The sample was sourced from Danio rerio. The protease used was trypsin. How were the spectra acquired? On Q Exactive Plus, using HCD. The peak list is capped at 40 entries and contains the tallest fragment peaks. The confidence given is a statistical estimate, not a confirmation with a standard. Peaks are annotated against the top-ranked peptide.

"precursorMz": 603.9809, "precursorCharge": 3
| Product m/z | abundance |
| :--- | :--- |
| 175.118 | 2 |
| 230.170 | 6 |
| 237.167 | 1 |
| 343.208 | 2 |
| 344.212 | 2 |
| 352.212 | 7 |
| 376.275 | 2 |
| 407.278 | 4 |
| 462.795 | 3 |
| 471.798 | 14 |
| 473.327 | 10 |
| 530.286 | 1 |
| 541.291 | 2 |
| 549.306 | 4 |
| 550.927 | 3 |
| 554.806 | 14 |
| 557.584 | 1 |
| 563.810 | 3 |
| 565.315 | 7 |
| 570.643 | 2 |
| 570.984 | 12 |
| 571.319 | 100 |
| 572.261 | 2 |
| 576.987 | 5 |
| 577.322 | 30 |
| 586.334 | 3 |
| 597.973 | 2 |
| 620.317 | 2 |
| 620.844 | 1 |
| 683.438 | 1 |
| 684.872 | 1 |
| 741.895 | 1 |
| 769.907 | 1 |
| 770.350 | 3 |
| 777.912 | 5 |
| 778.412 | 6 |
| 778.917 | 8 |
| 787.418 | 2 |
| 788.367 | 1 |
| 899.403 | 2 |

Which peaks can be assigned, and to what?
y(1) +K[+229.1629] 376.275
y(2) +P 473.327
y(2) 2+ 237.167
y(5) 2+ +LAR 407.278
y(6) 2+ +E 471.798
y(8) 2+ +ND 586.334
b(1) +[+229.1629]-N 344.212
y(4)-NH3 683.438
y(6)-H2O 2+ 462.795
y(8)-H2O 2+ 577.322
y(9)-H3PO4 2+ 620.844
y(10)-H3PO4 2+ 684.872
b(3)-H3PO4 541.291
b(6)-H3PO4 899.403
b(9)-H3PO4 2+ 620.317
parent-H3PO4 3+ 571.319
parent-H2O 3+ 597.973
tag ion 230.170

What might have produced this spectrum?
{"[+229.1629]-NQS[+79.9663]NDELARPK[+229.1629]": 0.99}